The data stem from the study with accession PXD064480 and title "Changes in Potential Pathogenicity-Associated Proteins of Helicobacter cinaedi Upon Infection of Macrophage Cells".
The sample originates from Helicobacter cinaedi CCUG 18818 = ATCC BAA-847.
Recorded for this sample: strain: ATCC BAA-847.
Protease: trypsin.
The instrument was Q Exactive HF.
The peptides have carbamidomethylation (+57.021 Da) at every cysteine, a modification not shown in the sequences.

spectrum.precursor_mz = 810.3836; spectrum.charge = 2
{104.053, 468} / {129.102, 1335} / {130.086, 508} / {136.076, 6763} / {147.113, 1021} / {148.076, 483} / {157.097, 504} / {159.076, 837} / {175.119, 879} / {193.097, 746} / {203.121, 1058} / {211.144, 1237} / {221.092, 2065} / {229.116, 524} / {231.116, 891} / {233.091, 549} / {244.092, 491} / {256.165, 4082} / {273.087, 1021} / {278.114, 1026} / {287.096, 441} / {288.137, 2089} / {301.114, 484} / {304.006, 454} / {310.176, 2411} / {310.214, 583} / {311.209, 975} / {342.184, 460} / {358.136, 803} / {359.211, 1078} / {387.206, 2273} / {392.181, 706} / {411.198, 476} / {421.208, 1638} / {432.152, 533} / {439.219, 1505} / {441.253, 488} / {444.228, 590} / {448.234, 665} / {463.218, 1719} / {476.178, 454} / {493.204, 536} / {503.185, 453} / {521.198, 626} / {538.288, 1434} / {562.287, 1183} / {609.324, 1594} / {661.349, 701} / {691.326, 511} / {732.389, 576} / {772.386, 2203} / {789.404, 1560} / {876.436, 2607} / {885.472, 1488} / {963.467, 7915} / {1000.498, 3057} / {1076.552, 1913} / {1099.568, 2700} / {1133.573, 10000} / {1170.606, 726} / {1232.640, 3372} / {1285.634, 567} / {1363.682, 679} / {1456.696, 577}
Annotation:
  147.113 y1 +K
  310.176 y2 +Y
  439.219 y3 +E
  538.288 y4 +V
  609.324 y5 +A
  772.386 y6 +Y
  885.472 y7 +I
  1000.498 y8 +D
  1099.568 y9 +V
  1170.606 y10 +A
  1285.634 y11 +N[Deamidated]
  1456.696 y14 +GGG
  221.092 b2 +YG
  278.114 b3 +G
  521.198 b6 +GN[Deamidated]A
  129.102 y1-H2O
  130.086 y1-NH3
  421.208 y3-H2O
  432.152 b5-H2O
  503.185 b6-H2O
  193.097 a2
  493.204 a6
  244.092 internal-GN[Deamidated]A
  287.096 internal-GGGN[Deamidated]
  301.114 internal-GGN[Deamidated]A
  392.181 internal-DIY
  463.218 internal-DIYA
  136.076 imm. Y
Top candidate: YGGGN[Deamidated]AVDIYAVEYK
Confidence: 0.99
Mods: deamidation on N5 | Theoretical neutral mass: 1618.7515 Da | Precursor error: +0.7 ppm | Cleavages seen: 14 of 14 | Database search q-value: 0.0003 | Order not shown by the fragments: none